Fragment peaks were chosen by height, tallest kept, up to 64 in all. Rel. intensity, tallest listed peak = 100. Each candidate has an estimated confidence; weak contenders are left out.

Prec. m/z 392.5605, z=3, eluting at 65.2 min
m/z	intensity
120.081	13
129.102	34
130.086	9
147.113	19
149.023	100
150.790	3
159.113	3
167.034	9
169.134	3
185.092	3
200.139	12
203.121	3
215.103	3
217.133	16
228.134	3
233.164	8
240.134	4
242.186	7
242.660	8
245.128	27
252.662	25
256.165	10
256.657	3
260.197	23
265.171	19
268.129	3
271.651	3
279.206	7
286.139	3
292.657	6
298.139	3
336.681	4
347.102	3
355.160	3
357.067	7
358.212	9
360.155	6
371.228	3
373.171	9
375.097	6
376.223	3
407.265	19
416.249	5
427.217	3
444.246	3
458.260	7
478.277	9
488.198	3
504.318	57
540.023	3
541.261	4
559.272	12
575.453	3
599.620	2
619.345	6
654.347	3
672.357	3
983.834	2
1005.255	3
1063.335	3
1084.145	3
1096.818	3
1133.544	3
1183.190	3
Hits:
1. LKESVDPFIK (prob. 99%)
Molecular formula: C55H90N12O16; Precursor mass error: -0.1 ppm; Explained intensity: 41%; Cleavages seen: 8 of 9; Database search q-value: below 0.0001; Protein's organism: Chlamydomonas reinhardtii; Stretches of unproven order: L1-K2
Fragment assignments: y4 (504.318); y1-H2O (129.102); y4++ (252.662); y2 (260.197); y1 (147.113); y3 (407.265); imm. F (120.081); y1-NH3 (130.086); int. PFI (358.212); b2 (242.186); b4 (458.260); y5 (619.345); int. DPF (360.155); b6++ (336.681); b6 (672.357); b3 (371.228); b6-H2O (654.347); int. KESV (444.246)

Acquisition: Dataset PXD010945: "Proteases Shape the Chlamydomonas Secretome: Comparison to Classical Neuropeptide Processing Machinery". In terms of species, the sample is from Chlamydomonas reinhardtii. The peptides come from proteins digested with trypsin. The experiment used Orbitrap Fusion as its mass spectrometer.